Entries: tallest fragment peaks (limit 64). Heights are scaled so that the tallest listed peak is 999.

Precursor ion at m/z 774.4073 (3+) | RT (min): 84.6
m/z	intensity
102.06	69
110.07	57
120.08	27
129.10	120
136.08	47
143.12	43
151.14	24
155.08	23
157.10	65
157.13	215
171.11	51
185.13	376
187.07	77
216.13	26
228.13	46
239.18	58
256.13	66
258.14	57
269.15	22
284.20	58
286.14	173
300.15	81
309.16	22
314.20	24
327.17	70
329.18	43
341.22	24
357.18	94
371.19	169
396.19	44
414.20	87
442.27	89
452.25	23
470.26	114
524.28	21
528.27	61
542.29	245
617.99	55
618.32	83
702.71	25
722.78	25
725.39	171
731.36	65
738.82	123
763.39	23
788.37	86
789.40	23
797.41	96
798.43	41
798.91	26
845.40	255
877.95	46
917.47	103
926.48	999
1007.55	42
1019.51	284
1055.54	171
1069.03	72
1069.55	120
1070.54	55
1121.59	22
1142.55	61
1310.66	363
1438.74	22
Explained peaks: imm E (102.06), y1-H2O (129.10), int. AV-CO (143.12), int. PG (155.08), int. VG (157.10), a2 (157.13), int. AV (171.11), b2 (185.13), int. GE (187.07), int. SK (216.13), int. AVG (228.13), int. PGT (256.13), y2-H2O (258.14), b3 (284.20), int. VGE (286.14), int. PTQ-H2O (309.16), int. PTQ (327.17), b4 (341.22), y6-H2O++ (357.18), y8-H2O++ (414.20), a5 (442.27), b5-H2O (452.25), b5 (470.26), y10++ (528.27), int. PGTASK (542.29), b8 (725.39), y6 (731.36), y15++ (763.39), y7 (788.37), y16++ (798.91), y8 (845.40), y18++ (877.95), y19-H2O++ (917.47), y19++ (926.48), y21++ (1019.51), y10 (1055.54), y22++ (1069.03), y11 (1142.55), y13 (1310.66), y14 (1438.74)
Sequence: LAVGEPGTASKPASPIGGPTQEEK (99%)
Modifications: none
Molecular formula: C100H165N27O36
Share of listed intensity explained: 79%
From protein: E1A-binding protein p400 (EP400, Q96L91)
Species: Homo sapiens
Measured neutral mass: 2320.200 Da
Residues whose order the peaks leave open: L1-A2, G7-T8, P12-A13, P15-I16, P19-K24

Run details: In terms of species, the sample is from Homo sapiens. Sample conditions: material: cultured cells; method: SILAC triplex (light, medium, heavy), Q Exactive HCD DDA; mixed cell types: embryonic stem cells, embryonic stem cell-derived MSC, bone marrow-derived MSC; extract: chromatin-bound protein fraction; fraction: 3. The spectra were recorded with HCD fragmentation.